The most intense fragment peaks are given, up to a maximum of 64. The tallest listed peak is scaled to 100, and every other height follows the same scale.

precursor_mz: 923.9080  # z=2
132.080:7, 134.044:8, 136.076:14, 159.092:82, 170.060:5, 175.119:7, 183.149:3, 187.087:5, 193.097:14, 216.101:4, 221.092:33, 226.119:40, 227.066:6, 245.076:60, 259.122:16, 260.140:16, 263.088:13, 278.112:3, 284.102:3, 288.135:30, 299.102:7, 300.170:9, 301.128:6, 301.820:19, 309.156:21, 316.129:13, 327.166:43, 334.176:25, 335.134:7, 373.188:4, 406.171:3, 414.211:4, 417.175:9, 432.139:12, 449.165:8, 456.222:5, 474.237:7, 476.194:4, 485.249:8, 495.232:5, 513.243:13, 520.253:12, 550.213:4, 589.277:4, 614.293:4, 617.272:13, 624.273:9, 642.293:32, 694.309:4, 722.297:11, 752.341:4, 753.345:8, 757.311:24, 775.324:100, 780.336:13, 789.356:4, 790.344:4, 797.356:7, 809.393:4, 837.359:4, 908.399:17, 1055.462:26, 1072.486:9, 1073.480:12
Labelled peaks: 134.044: y1, 263.088: y2, 449.165: y3, 550.213: y4, 775.324: y6, 221.092: b2, 334.176: b3, 520.253: b4, 797.356: b6, 1072.486: b9, 245.076: y2-H2O, 757.311: y6-H2O, 617.272: b5-NH3, 780.336: b6-NH3, 837.359: b7-NH3, 908.399: b8-NH3, 1055.462: b9-NH3, 193.097: a2, 226.119: int PQ, 260.140: int TW-CO, 278.112: int NY, 288.135: int TW, 300.170: int LW, 301.128: int WN, 309.156: int PQT-H2O, 316.129: int WE, 327.166: int PQT, 335.134: int NYG, 373.188: int FPQ, 406.171: int NYGA, 414.211: int LWN, 417.175: int TWE, 474.237: int FPQT, 513.243: int PQTW, 136.076: Y immonium, 159.092: W immonium
Shortlist:
1. GYLWNYGAFPQTWED, probability 0.99
Chemical formula: C89H111N19O25
Explained intensity: 77%
Bond coverage: 9 of 14
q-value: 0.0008
Precursor neutral mass: 1845.801 Da
Termini: one end was not made by the enzyme

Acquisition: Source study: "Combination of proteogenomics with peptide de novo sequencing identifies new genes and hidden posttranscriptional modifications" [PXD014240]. The sample comes from Sordaria macrospora. Conditions of this sample: strain: R19027 (wild type); genotype: wild type; genome: PRJNA391581; material: mycelium; time: 7 days; medium: BMM liquid medium; method: trypsin digestion, pH 8. Digested with trypsin.